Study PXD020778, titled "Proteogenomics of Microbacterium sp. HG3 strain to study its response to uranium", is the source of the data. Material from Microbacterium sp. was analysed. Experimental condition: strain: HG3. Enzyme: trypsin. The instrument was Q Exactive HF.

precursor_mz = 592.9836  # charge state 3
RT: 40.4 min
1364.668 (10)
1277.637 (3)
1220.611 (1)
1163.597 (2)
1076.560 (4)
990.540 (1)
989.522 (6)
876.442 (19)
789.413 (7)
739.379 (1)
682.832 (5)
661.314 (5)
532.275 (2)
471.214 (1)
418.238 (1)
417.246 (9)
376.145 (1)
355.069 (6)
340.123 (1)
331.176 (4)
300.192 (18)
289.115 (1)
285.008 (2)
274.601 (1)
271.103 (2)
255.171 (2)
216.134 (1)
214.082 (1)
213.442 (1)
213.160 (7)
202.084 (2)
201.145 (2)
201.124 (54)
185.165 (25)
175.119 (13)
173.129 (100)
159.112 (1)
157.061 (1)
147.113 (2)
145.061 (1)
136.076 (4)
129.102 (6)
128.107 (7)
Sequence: SIVISGGSSLSKEDIER
ID confidence: 99%
Next best: none found
Modified residues: none
Elemental formula: C74H129N21O29
Error: +1.4 ppm
Share of listed intensity explained: 86%
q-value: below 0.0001
Residues the ladder does not order: S1-I2, I15-E16
Assigned peaks: int. SG at 145.06; a2 at 173.13; y1 at 175.12; int. IV-CO at 185.17; b2 at 201.12; int. SGG at 202.08; int. IV at 213.16; int. SK at 216.13; int. SGGS at 289.12; b3 at 300.19; y3 at 417.25; y4 at 532.28; y5 at 661.31; y13 2+ at 682.83; y14 2+ at 739.38; y6 at 789.41; y7 at 876.44; y8 at 989.52; y9 at 1076.56; y10 at 1163.60; y11 at 1220.61; y12 at 1277.64; y13 at 1364.67